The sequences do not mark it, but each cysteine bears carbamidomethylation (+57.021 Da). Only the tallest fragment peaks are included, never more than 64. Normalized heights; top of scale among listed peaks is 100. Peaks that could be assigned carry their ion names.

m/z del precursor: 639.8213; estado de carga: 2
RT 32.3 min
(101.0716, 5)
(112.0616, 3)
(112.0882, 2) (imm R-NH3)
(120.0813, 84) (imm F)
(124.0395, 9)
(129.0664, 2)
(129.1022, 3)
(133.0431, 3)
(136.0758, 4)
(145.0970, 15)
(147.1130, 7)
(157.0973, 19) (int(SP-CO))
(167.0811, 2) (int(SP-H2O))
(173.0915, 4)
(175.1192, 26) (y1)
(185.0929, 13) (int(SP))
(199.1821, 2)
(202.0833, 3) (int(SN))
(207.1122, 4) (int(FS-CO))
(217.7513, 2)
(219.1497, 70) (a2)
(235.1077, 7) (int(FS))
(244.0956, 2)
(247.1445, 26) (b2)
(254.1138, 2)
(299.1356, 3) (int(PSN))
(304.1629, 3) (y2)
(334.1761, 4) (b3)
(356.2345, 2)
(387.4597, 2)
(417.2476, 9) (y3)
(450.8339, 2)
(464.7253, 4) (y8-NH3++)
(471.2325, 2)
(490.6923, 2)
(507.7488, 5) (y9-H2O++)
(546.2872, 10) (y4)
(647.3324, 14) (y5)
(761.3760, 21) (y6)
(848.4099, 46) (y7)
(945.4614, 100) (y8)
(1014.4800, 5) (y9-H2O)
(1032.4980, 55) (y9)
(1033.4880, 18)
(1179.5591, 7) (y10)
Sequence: VFSPSNTEIER
How sure: very high
Modifications: none
Error: +2.2 ppm
Share of listed intensity explained: 85%
Observed mass: 1277.628 Da

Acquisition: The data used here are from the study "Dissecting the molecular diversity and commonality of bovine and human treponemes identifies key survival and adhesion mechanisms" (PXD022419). Sample conditions: organism: Treponema pedis; material: cell pellet. Protease: trypsin. What were the spectra measured on? Q Exactive.